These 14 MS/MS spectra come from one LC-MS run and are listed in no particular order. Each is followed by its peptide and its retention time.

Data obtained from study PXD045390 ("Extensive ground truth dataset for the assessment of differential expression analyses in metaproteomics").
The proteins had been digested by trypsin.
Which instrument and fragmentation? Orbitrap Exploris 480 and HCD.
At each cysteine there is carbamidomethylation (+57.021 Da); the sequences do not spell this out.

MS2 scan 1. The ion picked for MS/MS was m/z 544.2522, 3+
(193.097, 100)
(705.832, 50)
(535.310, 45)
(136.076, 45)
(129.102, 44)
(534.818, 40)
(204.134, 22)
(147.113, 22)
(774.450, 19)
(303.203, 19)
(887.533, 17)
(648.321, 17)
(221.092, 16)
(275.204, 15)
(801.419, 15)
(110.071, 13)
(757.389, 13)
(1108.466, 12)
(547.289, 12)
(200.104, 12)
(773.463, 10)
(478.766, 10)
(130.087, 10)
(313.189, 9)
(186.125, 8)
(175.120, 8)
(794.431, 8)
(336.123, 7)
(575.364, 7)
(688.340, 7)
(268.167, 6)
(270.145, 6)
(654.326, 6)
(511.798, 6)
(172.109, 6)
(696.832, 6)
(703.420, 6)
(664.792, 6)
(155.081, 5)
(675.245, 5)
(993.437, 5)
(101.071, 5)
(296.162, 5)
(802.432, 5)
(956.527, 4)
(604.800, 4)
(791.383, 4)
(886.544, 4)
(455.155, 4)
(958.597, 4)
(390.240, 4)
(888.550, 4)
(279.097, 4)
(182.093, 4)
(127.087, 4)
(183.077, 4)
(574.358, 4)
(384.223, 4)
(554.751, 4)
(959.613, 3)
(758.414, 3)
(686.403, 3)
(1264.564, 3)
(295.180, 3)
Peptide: GYDSDHPRVEGDVGK (confidence 0.99)
Ions assigned:
- 193.097: a2
- 705.832: y13 2+
- 136.076: immonium Y
- 129.102: y1-H2O
- 204.134: y2
- 147.113: y1
- 303.203: y3
- 648.321: y12 2+
- 221.092: b2
- 110.071: immonium H
- 547.289: y10 2+
- 478.766: y9 2+
- 130.087: y1-NH3
- 186.125: y2-H2O
- 336.123: b3
- 696.832: y13-H2O 2+
- 675.245: b6
- 956.527: y9
- 604.800: y11 2+
- 455.155: internal DSDH
- 279.097: internal YD
RT (min): 38.4

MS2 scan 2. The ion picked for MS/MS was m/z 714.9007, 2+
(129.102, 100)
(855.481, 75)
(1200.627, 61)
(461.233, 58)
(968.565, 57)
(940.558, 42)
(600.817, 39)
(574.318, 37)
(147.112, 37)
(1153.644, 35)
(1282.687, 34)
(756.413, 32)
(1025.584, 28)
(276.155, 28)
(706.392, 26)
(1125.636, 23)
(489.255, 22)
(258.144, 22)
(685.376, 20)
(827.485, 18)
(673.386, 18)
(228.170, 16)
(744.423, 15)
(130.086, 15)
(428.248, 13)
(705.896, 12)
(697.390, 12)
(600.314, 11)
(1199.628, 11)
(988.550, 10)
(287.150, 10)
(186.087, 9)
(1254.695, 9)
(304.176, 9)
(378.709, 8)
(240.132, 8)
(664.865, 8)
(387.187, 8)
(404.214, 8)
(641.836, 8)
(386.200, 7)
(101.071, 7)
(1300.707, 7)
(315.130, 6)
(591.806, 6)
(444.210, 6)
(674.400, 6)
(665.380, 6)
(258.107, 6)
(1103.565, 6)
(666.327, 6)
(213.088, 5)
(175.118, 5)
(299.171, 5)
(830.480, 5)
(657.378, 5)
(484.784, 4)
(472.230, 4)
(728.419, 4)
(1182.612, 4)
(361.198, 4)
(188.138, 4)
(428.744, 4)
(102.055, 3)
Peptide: FRGQPVAVIGQEK (confidence 0.99)
Ions assigned:
- 129.102: y1-H2O
- 855.481: b8
- 461.233: y4
- 968.565: b9
- 574.318: y5
- 147.112: y1
- 1153.644: b11
- 1282.687: b12
- 756.413: b7
- 1025.584: b10
- 276.155: y2
- 706.392: parent-NH3 2+
- 489.255: b4
- 258.144: y2-H2O
- 685.376: b6
- 827.485: a8
- 673.386: y6
- 744.423: y7
- 130.086: y1-NH3
- 428.248: b8 2+
- 705.896: parent-H2O 2+
- 287.150: b2-NH3
- 186.087: internal GQ
- 1254.695: a12
- 304.176: b2
- 378.709: b7 2+
- 387.187: y3-NH3
- 404.214: y3
- 386.200: y3-H2O
- 101.071: immonium Q
- 315.130: internal GQE
- 444.210: y4-NH3
- 258.107: internal QE
- 299.171: internal IGQ
- 657.378: a6
- 484.784: b9 2+
- 472.230: b4-NH3
- 728.419: a7
- 361.198: b3
- 102.055: immonium E
RT (min): 53.9

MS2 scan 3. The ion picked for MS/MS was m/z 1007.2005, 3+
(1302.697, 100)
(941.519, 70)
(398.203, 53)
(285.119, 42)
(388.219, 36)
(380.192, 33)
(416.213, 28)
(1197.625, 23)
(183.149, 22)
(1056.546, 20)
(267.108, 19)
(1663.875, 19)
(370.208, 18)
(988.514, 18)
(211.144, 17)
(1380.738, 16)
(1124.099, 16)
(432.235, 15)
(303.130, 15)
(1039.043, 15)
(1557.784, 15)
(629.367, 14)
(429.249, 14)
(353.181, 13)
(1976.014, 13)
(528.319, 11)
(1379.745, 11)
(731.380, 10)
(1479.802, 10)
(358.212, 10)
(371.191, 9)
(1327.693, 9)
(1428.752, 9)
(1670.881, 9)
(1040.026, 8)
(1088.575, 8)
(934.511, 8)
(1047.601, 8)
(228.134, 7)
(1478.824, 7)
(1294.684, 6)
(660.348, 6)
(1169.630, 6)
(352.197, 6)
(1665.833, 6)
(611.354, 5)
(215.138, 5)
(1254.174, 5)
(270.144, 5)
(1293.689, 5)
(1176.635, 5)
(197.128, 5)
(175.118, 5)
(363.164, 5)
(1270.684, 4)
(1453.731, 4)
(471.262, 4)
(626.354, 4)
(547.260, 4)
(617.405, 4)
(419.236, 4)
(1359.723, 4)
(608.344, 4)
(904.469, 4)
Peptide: GGSTLPIFAVTPAHIETGTIDPIALDWAR (confidence 0.99)
Ions assigned:
- 1302.697: y24 2+
- 941.519: y8
- 398.203: b5-H2O
- 285.119: b4-H2O
- 388.219: a5
- 380.192: internal HIE
- 416.213: b5
- 1197.625: y22 2+
- 183.149: internal LP-CO
- 1056.546: y9
- 988.514: y18 2+
- 211.144: internal LP
- 1124.099: y21 2+
- 432.235: y3
- 303.130: b4
- 1039.043: y19 2+
- 1557.784: y14
- 629.367: internal PIFAVT
- 429.249: internal PIFA
- 1976.014: y18
- 528.319: internal PIFAV
- 731.380: y6
- 358.212: internal PIF
- 1327.693: y12
- 1428.752: y13
- 1670.881: y15
- 1040.026: b21 2+
- 1088.575: b22 2+
- 1294.684: b26 2+
- 660.348: y5
- 1169.630: y10
- 215.138: internal TL
- 1254.174: y23 2+
- 270.144: internal TPA
- 1293.689: y24-H2O 2+
- 197.128: internal TL-H2O
- 175.118: y1
- 1270.684: y11
- 471.262: y8 2+
- 626.354: b7
- 547.260: y4
- 419.236: internal PAHI
- 608.344: b7-H2O
- 904.469: y16 2+
RT (min): 124.1

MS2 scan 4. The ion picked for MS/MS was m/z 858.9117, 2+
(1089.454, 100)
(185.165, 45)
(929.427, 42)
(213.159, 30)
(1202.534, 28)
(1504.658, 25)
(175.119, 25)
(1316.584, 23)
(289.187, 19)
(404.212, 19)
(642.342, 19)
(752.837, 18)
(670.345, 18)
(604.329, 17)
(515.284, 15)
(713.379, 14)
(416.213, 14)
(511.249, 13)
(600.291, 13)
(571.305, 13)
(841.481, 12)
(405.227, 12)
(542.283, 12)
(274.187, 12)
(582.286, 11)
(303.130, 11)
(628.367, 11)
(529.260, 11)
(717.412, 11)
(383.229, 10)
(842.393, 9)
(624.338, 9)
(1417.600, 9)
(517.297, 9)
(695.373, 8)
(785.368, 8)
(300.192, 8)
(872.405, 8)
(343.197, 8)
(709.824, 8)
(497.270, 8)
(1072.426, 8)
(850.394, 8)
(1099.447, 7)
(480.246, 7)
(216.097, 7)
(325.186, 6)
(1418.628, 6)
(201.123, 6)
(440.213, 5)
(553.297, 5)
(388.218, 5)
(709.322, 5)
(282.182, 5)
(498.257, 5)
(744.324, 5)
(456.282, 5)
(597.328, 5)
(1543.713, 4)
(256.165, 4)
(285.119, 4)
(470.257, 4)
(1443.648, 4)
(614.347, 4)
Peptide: VISTNICGSDQHMVR (confidence 0.99)
Ions assigned:
- 1089.454: y9
- 185.165: a2
- 929.427: y8
- 213.159: b2
- 1202.534: y10
- 1504.658: y13
- 175.119: y1
- 1316.584: y11
- 752.837: y13 2+
- 670.345: y5
- 515.284: b5
- 416.213: internal ISTN
- 405.227: y3
- 542.283: y4
- 274.187: y2
- 303.130: internal STN
- 628.367: b6
- 383.229: b4-H2O
- 785.368: y6
- 300.192: b3
- 872.405: y7
- 709.824: y12 2+ iso1
- 497.270: b5-H2O
- 1072.426: y9-NH3
- 850.394: parent-NH3 2+
- 216.097: internal TN
- 201.123: internal IS
- 709.322: y12 2+
- 282.182: b3-H2O
- 498.257: b5-NH3
- 744.324: y13-NH3 2+
- 285.119: internal STN-H2O
- 1443.648: b13
RT (min): 54.7

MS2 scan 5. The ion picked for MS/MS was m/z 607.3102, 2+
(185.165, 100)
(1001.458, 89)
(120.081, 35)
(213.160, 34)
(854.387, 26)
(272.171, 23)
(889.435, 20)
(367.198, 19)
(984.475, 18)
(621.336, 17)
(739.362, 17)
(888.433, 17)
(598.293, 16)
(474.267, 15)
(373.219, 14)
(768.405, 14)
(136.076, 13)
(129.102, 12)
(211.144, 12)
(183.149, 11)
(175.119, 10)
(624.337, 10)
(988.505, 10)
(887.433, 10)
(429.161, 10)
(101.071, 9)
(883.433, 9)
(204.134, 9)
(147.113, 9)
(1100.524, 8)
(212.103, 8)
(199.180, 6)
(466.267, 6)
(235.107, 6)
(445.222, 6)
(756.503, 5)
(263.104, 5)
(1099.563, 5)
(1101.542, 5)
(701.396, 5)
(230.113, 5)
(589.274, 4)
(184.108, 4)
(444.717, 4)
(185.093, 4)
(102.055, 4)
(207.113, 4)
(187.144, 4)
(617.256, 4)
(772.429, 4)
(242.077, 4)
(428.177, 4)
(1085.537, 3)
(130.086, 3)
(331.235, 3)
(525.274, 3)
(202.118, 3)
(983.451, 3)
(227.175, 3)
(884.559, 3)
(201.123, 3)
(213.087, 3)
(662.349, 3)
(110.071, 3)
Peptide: LVFDDGTVYGK (confidence 0.99)
Ions assigned:
- 185.165: a2
- 1001.458: y9
- 120.081: immonium F
- 213.160: b2
- 854.387: y8
- 367.198: y3
- 739.362: y7
- 136.076: immonium Y
- 129.102: y1-H2O
- 624.337: y6
- 204.134: y2
- 147.113: y1
- 1100.524: y10
- 466.267: y4
- 235.107: internal FD-CO
- 263.104: internal FD
- 130.086: y1-NH3
- 983.451: y9-H2O
- 201.123: internal TV
RT (min): 81.6

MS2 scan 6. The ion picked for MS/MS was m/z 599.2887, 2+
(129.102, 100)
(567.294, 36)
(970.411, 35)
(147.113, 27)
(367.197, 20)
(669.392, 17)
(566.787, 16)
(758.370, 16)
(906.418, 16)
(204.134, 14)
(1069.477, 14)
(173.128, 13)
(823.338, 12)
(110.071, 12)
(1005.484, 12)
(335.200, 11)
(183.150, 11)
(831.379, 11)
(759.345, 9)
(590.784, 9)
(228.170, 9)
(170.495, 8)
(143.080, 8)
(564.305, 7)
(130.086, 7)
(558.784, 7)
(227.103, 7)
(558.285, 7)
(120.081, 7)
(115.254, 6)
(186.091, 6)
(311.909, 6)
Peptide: KVFGHM[+15.9949]DYGK (confidence 0.99)
Ions assigned:
- 129.102: y1-H2O
- 567.294: parent-CH4SO 2+
- 970.411: y8
- 147.113: y1
- 367.197: y3
- 204.134: y2
- 1069.477: y9
- 823.338: y7
- 110.071: immonium H
- 1005.484: y9-CH4SO
- 831.379: b7
- 759.345: y7-CH4SO
- 228.170: b2
- 130.086: y1-NH3
- 120.081: immonium F
RT (min): 35.1

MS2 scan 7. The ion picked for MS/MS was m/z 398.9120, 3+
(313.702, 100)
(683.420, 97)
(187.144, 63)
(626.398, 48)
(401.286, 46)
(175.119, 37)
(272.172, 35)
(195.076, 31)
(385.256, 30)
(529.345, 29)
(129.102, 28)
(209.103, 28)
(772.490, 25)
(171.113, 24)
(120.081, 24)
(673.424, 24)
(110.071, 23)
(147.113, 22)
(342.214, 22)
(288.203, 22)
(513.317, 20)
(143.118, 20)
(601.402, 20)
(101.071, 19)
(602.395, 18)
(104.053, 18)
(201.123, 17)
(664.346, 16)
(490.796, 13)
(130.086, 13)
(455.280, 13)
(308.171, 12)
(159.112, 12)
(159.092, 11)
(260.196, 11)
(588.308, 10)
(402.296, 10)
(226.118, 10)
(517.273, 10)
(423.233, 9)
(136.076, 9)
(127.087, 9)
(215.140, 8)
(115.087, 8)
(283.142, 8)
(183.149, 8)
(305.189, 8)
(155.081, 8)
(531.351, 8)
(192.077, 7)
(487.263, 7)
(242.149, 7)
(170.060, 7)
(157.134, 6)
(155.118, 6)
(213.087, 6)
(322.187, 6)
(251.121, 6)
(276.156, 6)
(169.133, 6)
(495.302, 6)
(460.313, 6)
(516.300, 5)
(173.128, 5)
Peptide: TLAHVAAASIIK (confidence 0.99)
Ions assigned:
- 187.144: y3 2+
- 129.102: y1-H2O
- 772.490: y8
- 673.424: y7
- 110.071: immonium H
- 147.113: y1
- 602.395: y6
- 490.796: y10 2+
- 130.086: y1-NH3
- 455.280: y9 2+
- 308.171: internal AHV
- 260.196: y2
- 423.233: b4
- 215.140: b2
- 531.351: y5
- 242.149: internal VAA
- 322.187: internal LAH
- 460.313: y4
RT (min): 60.9

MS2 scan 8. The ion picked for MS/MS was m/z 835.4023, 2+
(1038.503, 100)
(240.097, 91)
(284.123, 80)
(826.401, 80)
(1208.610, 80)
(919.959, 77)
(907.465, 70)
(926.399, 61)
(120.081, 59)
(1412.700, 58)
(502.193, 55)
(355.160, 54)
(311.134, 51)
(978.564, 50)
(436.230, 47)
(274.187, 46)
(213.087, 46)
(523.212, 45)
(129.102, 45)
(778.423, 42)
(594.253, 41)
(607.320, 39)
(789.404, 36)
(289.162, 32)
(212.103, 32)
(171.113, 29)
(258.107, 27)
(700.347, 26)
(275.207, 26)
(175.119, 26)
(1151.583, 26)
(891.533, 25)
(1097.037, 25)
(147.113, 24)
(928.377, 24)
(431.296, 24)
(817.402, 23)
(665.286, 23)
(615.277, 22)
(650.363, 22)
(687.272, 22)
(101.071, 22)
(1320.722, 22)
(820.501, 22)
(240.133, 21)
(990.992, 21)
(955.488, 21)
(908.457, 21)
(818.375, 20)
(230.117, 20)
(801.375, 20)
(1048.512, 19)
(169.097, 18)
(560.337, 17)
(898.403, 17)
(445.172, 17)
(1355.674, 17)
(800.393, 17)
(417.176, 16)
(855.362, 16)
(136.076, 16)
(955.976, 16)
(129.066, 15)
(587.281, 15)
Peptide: QEGFGLMEQTIFGGR (confidence 0.99)
Ions assigned:
- 1038.503: y9
- 240.097: b2-H2O
- 826.401: parent-H2O 2+
- 1208.610: y11
- 907.465: y8
- 120.081: immonium F
- 1412.700: y13
- 502.193: b5-NH3
- 436.230: y4
- 778.423: y7
- 289.162: y3
- 171.113: internal GL
- 258.107: b2
- 175.119: y1
- 1151.583: y10
- 615.277: b6-NH3
- 650.363: y6
- 101.071: a1
- 230.117: a2
- 445.172: b4-NH3
- 1355.674: y12
RT (min): 116.8

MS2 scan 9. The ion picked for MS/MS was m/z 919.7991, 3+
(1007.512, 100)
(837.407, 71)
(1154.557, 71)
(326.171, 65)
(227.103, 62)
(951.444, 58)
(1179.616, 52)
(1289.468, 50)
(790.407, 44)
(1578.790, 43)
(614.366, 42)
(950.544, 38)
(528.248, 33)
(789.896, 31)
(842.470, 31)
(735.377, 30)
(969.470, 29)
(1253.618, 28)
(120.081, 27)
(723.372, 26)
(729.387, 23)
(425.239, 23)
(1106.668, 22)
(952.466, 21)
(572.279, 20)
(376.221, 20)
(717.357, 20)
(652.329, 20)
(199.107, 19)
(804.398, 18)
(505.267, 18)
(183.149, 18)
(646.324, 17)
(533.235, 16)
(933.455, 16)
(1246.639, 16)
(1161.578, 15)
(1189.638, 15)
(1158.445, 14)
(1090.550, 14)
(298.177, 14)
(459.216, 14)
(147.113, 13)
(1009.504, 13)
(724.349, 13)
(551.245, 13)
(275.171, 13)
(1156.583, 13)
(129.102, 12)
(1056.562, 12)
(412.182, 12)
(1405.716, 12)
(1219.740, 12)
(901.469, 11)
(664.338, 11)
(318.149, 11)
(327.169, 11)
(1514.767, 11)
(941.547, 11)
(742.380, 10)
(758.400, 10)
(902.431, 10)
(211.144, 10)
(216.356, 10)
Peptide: TGTAGYIASFPIPEVVM[+15.9949]GINAFETGAK (confidence 0.99)
Ions assigned:
- 1007.512: y10
- 837.407: y8
- 1154.557: y11
- 326.171: internal PEV
- 227.103: internal PE
- 951.444: b10-H2O
- 1179.616: b12
- 1578.790: y15
- 789.896: y15 2+
- 735.377: b8
- 969.470: b10
- 1253.618: y12
- 120.081: immonium F
- 723.372: y7
- 425.239: internal PEVV
- 572.279: internal PEVVM[+15.9949]
- 376.221: y4
- 717.357: b8-H2O
- 652.329: y6
- 199.107: internal PE-CO
- 804.398: b9-H2O
- 505.267: y5
- 183.149: internal PI-CO
- 646.324: b7-H2O
- 533.235: b6-H2O
- 933.455: y9-NH3
- 1161.578: b12-H2O
- 147.113: y1
- 551.245: b6
- 275.171: y3
- 129.102: y1-H2O
- 1405.716: b14
- 664.338: b7
- 318.149: y6-NH3 2+
- 211.144: internal PI
RT (min): 126.3

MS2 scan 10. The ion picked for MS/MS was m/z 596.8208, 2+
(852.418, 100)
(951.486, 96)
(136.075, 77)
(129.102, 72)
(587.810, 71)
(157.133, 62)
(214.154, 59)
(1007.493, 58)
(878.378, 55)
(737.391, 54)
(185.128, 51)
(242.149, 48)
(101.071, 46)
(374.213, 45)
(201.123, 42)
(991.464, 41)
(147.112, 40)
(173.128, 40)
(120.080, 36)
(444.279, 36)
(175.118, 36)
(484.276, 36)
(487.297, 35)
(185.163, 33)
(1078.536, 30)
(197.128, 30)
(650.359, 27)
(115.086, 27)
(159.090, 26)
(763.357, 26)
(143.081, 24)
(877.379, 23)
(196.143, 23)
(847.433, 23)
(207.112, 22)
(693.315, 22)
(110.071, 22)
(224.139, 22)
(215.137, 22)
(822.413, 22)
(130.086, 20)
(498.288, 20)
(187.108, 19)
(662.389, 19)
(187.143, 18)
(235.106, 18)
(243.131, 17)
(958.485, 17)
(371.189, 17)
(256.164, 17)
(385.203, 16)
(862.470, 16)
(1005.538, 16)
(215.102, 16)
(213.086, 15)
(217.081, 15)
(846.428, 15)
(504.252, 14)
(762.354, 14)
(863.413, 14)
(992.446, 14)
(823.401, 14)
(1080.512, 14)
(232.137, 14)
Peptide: QLVDSYIAAGR (confidence 0.99)
Ions assigned:
- 852.418: y8
- 951.486: y9
- 136.075: immonium Y
- 587.810: parent-H2O 2+
- 214.154: a2
- 737.391: y7
- 242.149: b2
- 101.071: a1
- 374.213: y4
- 175.118: y1
- 487.297: y5
- 650.359: y6
- 224.139: b2-H2O
- 256.164: internal IAA
- 232.137: y2
Likely interfering peptide: IAGGACAFPSIK, charge 2, m/z 596.31; its peaks: y1 147.112, b2 185.128, y4 444.279, y6 662.389, y7 822.413, y10 1007.493, y11 1078.536
RT (min): 72.2

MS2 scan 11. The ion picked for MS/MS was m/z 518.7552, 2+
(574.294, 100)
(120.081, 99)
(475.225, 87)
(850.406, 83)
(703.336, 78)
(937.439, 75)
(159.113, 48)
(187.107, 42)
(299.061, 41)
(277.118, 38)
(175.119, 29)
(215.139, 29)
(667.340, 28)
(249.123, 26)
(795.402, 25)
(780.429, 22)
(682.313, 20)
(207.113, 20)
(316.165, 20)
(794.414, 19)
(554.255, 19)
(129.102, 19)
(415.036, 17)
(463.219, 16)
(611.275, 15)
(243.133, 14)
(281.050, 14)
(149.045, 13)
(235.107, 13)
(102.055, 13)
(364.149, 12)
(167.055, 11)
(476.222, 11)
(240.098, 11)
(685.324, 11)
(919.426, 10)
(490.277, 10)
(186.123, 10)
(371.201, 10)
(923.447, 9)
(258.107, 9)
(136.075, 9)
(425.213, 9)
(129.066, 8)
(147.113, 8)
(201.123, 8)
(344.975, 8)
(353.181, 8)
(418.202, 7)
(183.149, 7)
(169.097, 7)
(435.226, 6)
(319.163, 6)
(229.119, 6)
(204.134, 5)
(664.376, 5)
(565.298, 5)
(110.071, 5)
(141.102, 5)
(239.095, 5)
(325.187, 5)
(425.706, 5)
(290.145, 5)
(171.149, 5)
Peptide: VSFEVGQDR (confidence 0.99)
Ions assigned:
- 574.294: y5
- 120.081: immonium F
- 475.225: y4
- 850.406: y7
- 703.336: y6
- 937.439: y8
- 159.113: a2
- 187.107: b2
- 277.118: internal FE
- 175.119: y1
- 249.123: internal FE-CO
- 207.113: internal SF-CO
- 316.165: b3-H2O
- 463.219: b4
- 235.107: internal SF
- 102.055: immonium E
- 364.149: internal SFE
- 685.324: y6-H2O
- 919.426: y8-H2O
- 201.123: internal EV-CO
- 418.202: y3
- 169.097: b2-H2O
- 435.226: a4
- 229.119: internal EV
- 425.706: y7 2+
- 290.145: y2
RT (min): 58.1

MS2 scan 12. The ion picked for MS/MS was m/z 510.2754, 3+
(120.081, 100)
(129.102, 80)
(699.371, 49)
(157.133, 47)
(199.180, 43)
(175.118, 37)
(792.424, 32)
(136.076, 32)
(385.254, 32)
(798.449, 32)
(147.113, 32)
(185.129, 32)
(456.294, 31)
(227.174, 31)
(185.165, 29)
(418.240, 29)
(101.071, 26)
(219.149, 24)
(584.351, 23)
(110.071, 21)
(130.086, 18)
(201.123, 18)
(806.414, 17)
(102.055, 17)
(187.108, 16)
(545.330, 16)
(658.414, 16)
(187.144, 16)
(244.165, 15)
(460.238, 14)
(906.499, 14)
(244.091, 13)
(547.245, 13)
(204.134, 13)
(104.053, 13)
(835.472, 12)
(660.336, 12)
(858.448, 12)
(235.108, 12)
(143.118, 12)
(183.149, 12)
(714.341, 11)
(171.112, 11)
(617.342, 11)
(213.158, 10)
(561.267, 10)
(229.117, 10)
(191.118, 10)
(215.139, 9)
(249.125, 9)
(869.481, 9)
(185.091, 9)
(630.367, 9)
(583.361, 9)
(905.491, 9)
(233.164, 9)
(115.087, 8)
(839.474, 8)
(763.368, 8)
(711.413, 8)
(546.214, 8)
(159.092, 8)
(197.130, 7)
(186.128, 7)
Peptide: FVDANLAVDQAPLR (confidence 0.99)
Ions assigned:
- 120.081: immonium F
- 699.371: y6
- 175.118: y1
- 385.254: y3
- 798.449: y7
- 456.294: y4
- 101.071: immonium Q
- 219.149: a2
- 584.351: y5
- 547.245: b5
- 660.336: b6
- 714.341: b7-NH3
- 869.481: y8
RT (min): 91.7

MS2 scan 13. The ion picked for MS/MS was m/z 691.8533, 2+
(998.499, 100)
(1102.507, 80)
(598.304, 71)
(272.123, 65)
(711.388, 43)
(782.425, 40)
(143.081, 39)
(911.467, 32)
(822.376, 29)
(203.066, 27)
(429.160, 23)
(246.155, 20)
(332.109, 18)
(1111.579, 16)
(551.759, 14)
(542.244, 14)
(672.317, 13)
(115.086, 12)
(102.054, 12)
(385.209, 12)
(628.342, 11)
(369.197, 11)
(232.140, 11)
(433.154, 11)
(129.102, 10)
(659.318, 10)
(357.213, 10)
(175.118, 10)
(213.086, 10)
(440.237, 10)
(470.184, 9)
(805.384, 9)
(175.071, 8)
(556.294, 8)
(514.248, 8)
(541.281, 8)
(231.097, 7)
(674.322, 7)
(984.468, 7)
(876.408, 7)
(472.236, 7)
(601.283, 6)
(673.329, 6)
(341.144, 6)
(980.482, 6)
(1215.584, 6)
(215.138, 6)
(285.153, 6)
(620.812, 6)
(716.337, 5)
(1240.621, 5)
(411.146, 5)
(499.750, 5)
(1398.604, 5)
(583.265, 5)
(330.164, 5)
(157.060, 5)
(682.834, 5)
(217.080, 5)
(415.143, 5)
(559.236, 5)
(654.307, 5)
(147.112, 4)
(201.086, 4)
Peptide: AAEISEALGTAHGR (confidence 0.99)
Ions assigned:
- 998.499: y10
- 598.304: y6
- 272.123: b3
- 711.388: y7
- 782.425: y8
- 143.081: b2
- 911.467: y9
- 1111.579: y11
- 672.317: b7
- 115.086: a2
- 102.054: immonium E
- 385.209: b4
- 369.197: y3
- 232.140: y2
- 357.213: a4
- 175.118: y1
- 440.237: y4
- 556.294: y11 2+
- 541.281: y5
- 472.236: b5
- 601.283: b6
- 980.482: y10-H2O
- 620.812: y12 2+
- 1240.621: y12
- 499.750: y10 2+
- 583.265: b6-H2O
- 330.164: internal EIS
- 217.080: internal SE
- 654.307: b7-H2O
- 201.086: internal AE
Likely interfering peptide: SDETPDSEIPEAGSGKDDAR, charge 3, m/z 692.64; its peaks: b2 203.066, y2 246.155, b3 332.109, b4 433.154, y9 876.408, y11 1102.507
RT (min): 50.1

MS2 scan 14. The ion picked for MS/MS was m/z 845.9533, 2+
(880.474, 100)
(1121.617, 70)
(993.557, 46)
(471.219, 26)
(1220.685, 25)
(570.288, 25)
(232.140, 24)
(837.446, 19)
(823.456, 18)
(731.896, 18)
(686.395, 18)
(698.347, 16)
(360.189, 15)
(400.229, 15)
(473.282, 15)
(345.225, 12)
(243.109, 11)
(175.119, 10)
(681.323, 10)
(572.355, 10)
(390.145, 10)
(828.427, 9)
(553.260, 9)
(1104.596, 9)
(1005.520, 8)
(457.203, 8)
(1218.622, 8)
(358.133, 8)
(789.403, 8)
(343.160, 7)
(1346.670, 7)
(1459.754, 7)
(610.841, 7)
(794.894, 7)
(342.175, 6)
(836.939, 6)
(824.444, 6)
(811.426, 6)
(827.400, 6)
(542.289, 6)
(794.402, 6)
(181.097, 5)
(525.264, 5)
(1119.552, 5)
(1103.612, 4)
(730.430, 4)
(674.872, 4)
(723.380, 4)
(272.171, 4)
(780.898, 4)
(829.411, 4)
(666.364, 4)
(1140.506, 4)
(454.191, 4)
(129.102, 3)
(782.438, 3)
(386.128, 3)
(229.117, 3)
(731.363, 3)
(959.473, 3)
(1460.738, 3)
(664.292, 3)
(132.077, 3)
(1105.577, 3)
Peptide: IDNQVQIGHNVQIGR (confidence 0.99)
Ions assigned:
- 880.474: y8
- 1121.617: y10
- 993.557: y9
- 471.219: b4
- 1220.685: y11
- 570.288: b5
- 232.140: y2
- 837.446: parent-NH3 2+
- 823.456: y7
- 731.896: y13 2+
- 686.395: y6
- 698.347: b6
- 473.282: y4
- 345.225: y3
- 243.109: internal NQ
- 175.119: y1
- 681.323: b6-NH3
- 572.355: y5
- 553.260: b5-NH3
- 1104.596: y10-NH3
- 1005.520: b9
- 457.203: internal DNQV
- 1218.622: b11
- 358.133: internal DNQ
- 789.403: y14 2+
- 343.160: b3
- 1346.670: b12
- 1459.754: b13
- 610.841: y11 2+
- 342.175: internal NQV
- 836.939: parent-H2O 2+
- 811.426: b7
- 542.289: a5
- 794.402: b7-NH3
- 1119.552: b10
- 674.872: y12 2+
- 723.380: y13-NH3 2+
- 780.898: y14-NH3 2+
- 666.364: y12-NH3 2+
- 454.191: b4-NH3
- 229.117: b2
RT (min): 60.7